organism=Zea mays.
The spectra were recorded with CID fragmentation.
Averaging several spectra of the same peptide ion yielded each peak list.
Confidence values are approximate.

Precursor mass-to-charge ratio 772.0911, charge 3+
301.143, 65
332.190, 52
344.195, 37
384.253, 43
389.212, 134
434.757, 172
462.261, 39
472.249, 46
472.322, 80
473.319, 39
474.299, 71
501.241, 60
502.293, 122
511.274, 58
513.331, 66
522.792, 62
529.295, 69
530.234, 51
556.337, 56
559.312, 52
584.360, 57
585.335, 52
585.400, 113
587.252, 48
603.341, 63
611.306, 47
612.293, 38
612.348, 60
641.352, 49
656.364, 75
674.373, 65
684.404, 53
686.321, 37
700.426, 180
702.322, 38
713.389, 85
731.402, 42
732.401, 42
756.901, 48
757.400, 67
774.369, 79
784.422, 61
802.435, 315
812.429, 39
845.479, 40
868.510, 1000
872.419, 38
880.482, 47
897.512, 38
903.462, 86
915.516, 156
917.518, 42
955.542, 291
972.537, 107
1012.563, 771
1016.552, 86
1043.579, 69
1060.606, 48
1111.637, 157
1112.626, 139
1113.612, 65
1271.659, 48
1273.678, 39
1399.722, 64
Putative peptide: AFIGLTAGAIGAC[Carbamidomethyl]VGSPADLALIR, near certain
PTMs: carbamidomethylation on C13
Explained intensity: 75%
Bonds covered: 17 of 23
Stretches of unproven order: A1-I3, P17-A18, A21-R24
Fragment assignments: 472.322: y(4), 585.400: y(5), 700.426: y(6), 868.510: y(8), 434.757: y(8)(2+), 955.542: y(9), 1012.563: y(10), 1111.637: y(11), 1271.659: y(12), 1399.722: y(14), 756.901: y(15)(2+), 332.190: b(3), 389.212: b(4), 502.293: b(5), 603.341: b(6), 674.373: b(7), 731.402: b(8), 802.435: b(9), 915.516: b(10), 972.537: b(11), 1043.579: b(12), 384.253: y(3)-NH3, 585.335: b(6)-H2O, 656.364: b(7)-H2O, 713.389: b(8)-H2O, 784.422: b(9)-H2O, 897.512: b(10)-H2O, 474.299: a(5), 301.143: int TAGA, 473.319: y(4) M+1, 757.400: y(15)(2+) M+1, 1112.626: y(11) M+1, 1113.612: y(11) M+2